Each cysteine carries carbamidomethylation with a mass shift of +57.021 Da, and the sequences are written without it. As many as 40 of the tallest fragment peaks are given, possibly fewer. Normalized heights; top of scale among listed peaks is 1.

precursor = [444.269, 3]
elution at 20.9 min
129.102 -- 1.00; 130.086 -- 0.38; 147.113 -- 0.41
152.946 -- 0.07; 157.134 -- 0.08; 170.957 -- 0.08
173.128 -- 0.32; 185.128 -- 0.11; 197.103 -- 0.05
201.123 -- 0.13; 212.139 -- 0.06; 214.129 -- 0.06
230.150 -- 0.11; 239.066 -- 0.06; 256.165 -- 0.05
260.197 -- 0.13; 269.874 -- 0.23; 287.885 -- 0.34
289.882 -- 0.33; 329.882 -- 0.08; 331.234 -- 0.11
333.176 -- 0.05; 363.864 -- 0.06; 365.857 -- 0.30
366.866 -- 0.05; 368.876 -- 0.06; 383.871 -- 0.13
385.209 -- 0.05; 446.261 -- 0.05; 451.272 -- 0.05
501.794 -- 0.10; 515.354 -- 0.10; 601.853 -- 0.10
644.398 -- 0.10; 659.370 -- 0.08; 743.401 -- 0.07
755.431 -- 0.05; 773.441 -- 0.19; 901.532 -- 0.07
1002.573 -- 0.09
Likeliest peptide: KTVTKEEALAIK
Est. probability: 99%
Modifications: none
Chemical formula: C59H107N15O19
Calculated mass: 1329.7868 Da
Backbone bonds with an ion: 10 of 11
Stretches of unproven order: A8-L9
Peaks accounted for: 129.102: y1-H2O; 130.086: y1-NH3; 147.113: y1; 212.139: b2-H2O; 230.150: b2; 256.165: int(ALA); 260.197: y2; 331.234: y3; 385.209: int(EALA); 451.272: y8 2+; 501.794: y9 2+; 515.354: y5; 601.853: y11 2+; 644.398: y6; 755.431: y7-H2O; 773.441: y7; 901.532: y8; 1002.573: y9

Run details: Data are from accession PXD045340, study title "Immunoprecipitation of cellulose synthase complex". Species: Arabidopsis thaliana. Proteolysis was carried out with trypsin. Which instrument and fragmentation? Q Exactive and HCD.